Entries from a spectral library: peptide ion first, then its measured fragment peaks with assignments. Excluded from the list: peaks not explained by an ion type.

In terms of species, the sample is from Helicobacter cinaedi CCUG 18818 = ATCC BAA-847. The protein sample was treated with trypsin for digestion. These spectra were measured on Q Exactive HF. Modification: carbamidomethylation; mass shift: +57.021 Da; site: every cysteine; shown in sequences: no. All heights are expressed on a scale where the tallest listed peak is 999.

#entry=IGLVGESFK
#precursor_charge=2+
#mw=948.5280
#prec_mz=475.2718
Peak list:
120.081 | 262 "F immonium",
129.102 | 341 "y1-H2O",
130.086 | 110 "y1-NH3",
143.118 | 145 "a2",
147.113 | 173 "y1",
171.113 | 307 "b2",
185.165 | 153 "internal-LV-CO",
187.072 | 70 "internal-GE",
207.113 | 61 "internal-SF-CO",
213.159 | 42 "internal-LV",
235.108 | 96 "internal-SF",
256.093 | 42 "internal-GES-H2O",
270.181 | 52 "internal-GLV",
274.103 | 103 "internal-GES",
284.196 | 168 "b3",
294.181 | 218 "y2",
381.213 | 369 "y3",
492.246 | 50 "y4-H2O",
510.260 | 78 "y4",
549.270 | 46 "y5-H2O",
567.277 | 832 "y5",
666.346 | 655 "y6",
779.431 | 260 "y7",
836.451 | 999 "y8"
$$$$
Confidence in the match: almost certain

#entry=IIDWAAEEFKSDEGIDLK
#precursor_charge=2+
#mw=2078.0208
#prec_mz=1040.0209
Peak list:
129.102 | 694 "y1-H2O",
130.086 | 268 "y1-NH3",
147.113 | 564 "y1",
159.092 | 505 "W immonium",
199.180 | 596 "a2",
227.175 | 337 "b2",
260.197 | 999 "y2",
274.118 | 302 "internal-DW-CO",
302.115 | 367 "internal-DW",
342.202 | 968 "b3",
373.150 | 485 "internal-DWA",
375.222 | 336 "y3",
415.195 | 215 "internal-IDW",
444.189 | 265 "internal-DWAA",
486.233 | 429 "internal-IDWA",
545.328 | 268 "y5",
599.316 | 274 "b5",
674.377 | 322 "y6",
869.416 | 227 "y15++",
869.919 | 313 "y15++ iso1",
876.430 | 479 "y8",
926.928 | 260 "y16++",
1004.525 | 367 "y9",
1151.585 | 495 "y10",
1280.641 | 414 "y11",
1409.670 | 371 "y12",
1480.707 | 516 "y13",
1551.762 | 392 "y14"
$$$$
Confidence in the match: almost certain

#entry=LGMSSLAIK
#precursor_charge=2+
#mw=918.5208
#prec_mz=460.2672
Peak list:
104.053 | 341 "M immonium",
129.102 | 438 "y1-H2O",
130.086 | 218 "y1-NH3",
143.118 | 276 "a2",
147.113 | 379 "y1",
171.113 | 260 "b2",
260.197 | 236 "y2",
270.145 | 90 "internal-SSL-H2O",
272.161 | 77 "internal-SLA",
288.156 | 104 "internal-SSL",
331.235 | 234 "y3",
359.193 | 311 "internal-SSLA",
531.352 | 150 "y5",
618.383 | 638 "y6",
749.423 | 363 "y7",
788.431 | 78 "y8-H2O",
806.445 | 999 "y8"
$$$$
Confidence in the match: almost certain

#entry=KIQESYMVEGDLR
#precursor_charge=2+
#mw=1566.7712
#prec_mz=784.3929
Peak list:
136.076 | 102 "Y immonium",
175.119 | 132 "y1",
214.192 | 46 "a2",
224.175 | 63 "b2-H2O",
242.151 | 45 "internal-IQ",
242.186 | 55 "b2",
258.109 | 94 "internal-QE",
288.203 | 999 "y2",
345.141 | 37 "internal-QES",
352.234 | 65 "b3-H2O",
370.245 | 65 "b3",
460.252 | 145 "y4",
589.293 | 157 "y5",
654.798 | 90 "y11-H2O++",
688.362 | 189 "y6",
775.886 | 55 "precursor-NH3++",
819.403 | 246 "y7",
880.421 | 40 "b7",
982.467 | 208 "y8",
1069.499 | 440 "y9",
1091.509 | 84 "b9-NH3",
1180.533 | 36 "y10-H2O",
1198.541 | 361 "y10",
1280.581 | 91 "b11",
1308.592 | 69 "y11-H2O",
1309.576 | 161 "y11-NH3",
1326.601 | 489 "y11",
1439.682 | 211 "y12"
$$$$
Confidence in the match: almost certain